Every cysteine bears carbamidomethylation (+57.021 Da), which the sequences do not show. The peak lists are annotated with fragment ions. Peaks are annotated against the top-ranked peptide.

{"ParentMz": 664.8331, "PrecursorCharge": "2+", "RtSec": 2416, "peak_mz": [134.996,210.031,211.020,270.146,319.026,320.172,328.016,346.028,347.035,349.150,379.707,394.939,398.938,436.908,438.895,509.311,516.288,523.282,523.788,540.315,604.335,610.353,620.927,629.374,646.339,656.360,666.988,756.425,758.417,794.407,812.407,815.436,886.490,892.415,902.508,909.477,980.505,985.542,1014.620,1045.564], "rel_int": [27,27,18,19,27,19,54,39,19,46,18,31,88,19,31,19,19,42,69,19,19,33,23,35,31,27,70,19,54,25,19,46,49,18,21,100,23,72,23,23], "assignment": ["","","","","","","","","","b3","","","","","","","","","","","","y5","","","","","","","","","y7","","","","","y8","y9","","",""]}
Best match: YANAPAMQVAHR - 90%
Chemical formula: C57H89N19O16S
Calculated monoisotopic mass: 1327.6455 Da
Precursor mass error: +4.6 ppm
Intensity explained: 16%
Source protein: Formate-dependent phosphoribosylglycinamide formyltransferase (purT, Q3KHJ9)
Protein's organism: Pseudomonas fluorescens
Precursor neutral mass: 1327.652 Da
Order taken from the database: Y1-N3, A6-M7, Q8-R12

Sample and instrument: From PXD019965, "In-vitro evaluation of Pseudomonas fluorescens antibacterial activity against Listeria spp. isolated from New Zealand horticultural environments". Material from Pseudomonas fluorescens was analysed. Recorded for this sample: material: cells; medium: BHI broth; time: 24 h growth; extract: whole-cell lysate, tryptic digest. enzyme=trypsin. MS/MS acquired on TripleTOF 6600.